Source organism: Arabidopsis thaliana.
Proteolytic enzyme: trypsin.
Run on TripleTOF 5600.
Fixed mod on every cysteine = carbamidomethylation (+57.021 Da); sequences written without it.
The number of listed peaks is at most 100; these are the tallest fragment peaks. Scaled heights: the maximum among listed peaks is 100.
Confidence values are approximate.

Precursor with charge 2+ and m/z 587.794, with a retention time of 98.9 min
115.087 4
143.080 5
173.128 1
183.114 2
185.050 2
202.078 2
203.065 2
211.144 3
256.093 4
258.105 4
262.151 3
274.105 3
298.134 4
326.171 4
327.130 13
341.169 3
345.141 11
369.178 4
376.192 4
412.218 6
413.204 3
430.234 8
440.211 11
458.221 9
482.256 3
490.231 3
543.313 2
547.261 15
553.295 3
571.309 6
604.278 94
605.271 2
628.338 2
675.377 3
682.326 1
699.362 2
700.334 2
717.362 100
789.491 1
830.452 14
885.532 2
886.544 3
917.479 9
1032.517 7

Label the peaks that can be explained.
y2	262.151
y3	376.192
y4	490.231
y5	547.261
y6	604.278
y7	717.362
y8	830.452
y9	917.479
y10	1032.517
b2	143.080
b3	258.105
b4	345.141
b5	458.221
b6	571.309
b7	628.338
y7-H2O	699.362
y7-NH3	700.334
b4-H2O	327.130
b5-H2O	440.211
b6-H2O	553.295
a2	115.087
a6	543.313
DS internal	203.065
ADS-H2O internal	256.093
ADS internal	274.105

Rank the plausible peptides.
AADSILGGNNSR (near certain)